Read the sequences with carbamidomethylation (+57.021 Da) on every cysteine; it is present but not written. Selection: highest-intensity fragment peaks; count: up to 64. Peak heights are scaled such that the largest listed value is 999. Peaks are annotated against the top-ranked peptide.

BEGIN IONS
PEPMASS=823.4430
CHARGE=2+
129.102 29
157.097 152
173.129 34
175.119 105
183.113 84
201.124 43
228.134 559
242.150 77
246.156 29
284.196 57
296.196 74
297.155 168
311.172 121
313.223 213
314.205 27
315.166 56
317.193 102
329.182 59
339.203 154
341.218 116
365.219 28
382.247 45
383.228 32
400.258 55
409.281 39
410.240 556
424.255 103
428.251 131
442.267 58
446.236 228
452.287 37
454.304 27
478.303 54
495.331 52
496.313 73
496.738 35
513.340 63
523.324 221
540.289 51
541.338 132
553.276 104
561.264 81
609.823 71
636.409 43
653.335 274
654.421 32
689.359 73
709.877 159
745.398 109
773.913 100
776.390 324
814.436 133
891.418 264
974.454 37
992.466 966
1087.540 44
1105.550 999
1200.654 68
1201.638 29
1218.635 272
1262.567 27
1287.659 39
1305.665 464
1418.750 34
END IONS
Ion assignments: a2 129.102, b2 157.097, internal LS-CO 173.129, y1 175.119, internal LS-H2O 183.113, internal LS 201.124, b3 228.134, internal GAL 242.150, y2 246.156, a4 313.223, y3 317.193, internal GALS 329.182, b4 341.218, a5 400.258, b5-H2O 410.240, b5 428.251, y4 446.236, y9++ 496.738, a6 513.340, b6-H2O 523.324, b6 541.338, y10++ 553.276, y5 561.264, y11++ 609.823, b7-H2O 636.409, y12++ 653.335, b7 654.421, y6 689.359, y13++ 709.877, y14++ 745.398, y15++ 773.913, y7 776.390, p-H2O++ 814.436, y8 891.418, y9-H2O 974.454, y9 992.466, y10-H2O 1087.540, y10 1105.550, b12 1200.654, y11 1218.635, y12-H2O 1287.659, y12 1305.665, y13 1418.750
Sequence: VGALSIITDSKDEAAR, 0.99
PTMs: none; Molecular formula: C69H120N20O26; Calculated mass: 1644.8683 Da; Precursor mass error: +1.9 ppm; From protein: Aminotransferase (C7S16_5187, A0AAW9CS18); Protein's organism: Burkholderia thailandensis; Neutral mass: 1644.871 Da

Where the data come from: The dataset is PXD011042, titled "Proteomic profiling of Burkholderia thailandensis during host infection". Species in the dataset: Homo sapiens and Burkholderia thailandensis. Sample conditions: extract: total lysate (input); fraction: gel band 9. Enzymatic digestion was performed using trypsin. Instrument: Q Exactive.